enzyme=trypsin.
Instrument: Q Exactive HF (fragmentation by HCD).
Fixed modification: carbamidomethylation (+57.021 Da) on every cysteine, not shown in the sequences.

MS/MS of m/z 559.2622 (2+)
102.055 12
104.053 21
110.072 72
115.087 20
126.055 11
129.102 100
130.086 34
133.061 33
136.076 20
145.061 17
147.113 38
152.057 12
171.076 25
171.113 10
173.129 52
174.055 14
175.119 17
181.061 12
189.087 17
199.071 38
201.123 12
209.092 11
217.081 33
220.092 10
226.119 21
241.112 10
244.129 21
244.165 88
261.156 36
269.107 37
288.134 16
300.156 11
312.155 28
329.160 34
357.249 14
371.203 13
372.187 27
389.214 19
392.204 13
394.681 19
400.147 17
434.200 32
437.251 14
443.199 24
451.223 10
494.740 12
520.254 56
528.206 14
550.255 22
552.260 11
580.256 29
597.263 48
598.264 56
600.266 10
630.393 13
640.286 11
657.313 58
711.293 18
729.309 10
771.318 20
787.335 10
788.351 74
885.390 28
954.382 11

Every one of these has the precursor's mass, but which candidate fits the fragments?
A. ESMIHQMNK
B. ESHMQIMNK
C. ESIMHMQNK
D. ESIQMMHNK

C, which is ESIMHMQNK.

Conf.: 0.99
Peak identities:
129.10: y1-H2O
788.35: y6
110.07: imm. H
657.31: y5
520.25: y4
598.26: b5
173.13: internal SI-CO
199.07: b2-H2O
147.11: y1
269.11: internal MH
261.16: y2
130.09: y1-NH3
329.16: y5++
217.08: b2
580.26: b5-H2O
312.16: b3-H2O
372.19: y3-NH3
443.20: b4-H2O
550.26: prec-H2O++
244.13: y2-NH3
104.05: imm. M
394.68: y6++
389.21: y3
711.29: b6-H2O
189.09: a2
400.15: internal MHM
528.21: internal MHMQ
371.20: y3-H2O
494.74: y8++
201.12: internal SI
102.06: a1
640.29: y5-NH3
954.38: b8-NH3
451.22: y7++
241.11: internal MH-CO
729.31: b6